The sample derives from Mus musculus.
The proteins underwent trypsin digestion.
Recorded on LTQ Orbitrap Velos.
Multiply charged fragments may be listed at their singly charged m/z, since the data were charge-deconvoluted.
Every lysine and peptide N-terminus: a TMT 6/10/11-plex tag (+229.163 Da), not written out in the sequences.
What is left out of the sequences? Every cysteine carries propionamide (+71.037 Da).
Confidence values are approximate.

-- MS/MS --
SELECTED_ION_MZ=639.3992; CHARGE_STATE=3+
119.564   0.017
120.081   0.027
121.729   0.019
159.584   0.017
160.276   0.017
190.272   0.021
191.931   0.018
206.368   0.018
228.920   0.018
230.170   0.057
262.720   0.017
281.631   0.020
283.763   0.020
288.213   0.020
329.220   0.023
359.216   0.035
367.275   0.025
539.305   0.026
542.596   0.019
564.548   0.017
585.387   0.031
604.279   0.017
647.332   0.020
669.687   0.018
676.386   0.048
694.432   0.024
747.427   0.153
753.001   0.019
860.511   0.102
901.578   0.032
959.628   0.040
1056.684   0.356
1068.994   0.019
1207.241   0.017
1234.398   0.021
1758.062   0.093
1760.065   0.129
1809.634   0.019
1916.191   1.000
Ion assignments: {"Imm-F": 120.08, "whole tag": 230.17, "b1": 359.22, "y2++": 367.28, "y6++": 585.39, "b4": 676.39, "y8++": 694.43, "b5": 747.43, "b6": 860.51, "y4": 959.63, "y5": 1056.68, "parent": 1916.19}
Putative peptide: EAVFALPPEKK
Confidence: 0.99
Chemical formula: C82[13C]12H153N16[15N]3O22
Theoretical neutral mass: 1915.1751 Da
Precursor error: +0.3 ppm
Matched intensity: 73%
Cleavages seen: 7 of 10
Protein: Disheveled-associated activator of morphogenesis 2 (Daam2, Q80U19)
Protein's organism: Mus musculus
Observed mass: 1915.176 Da
Residues the ladder does not order: A2-V3, P8-E9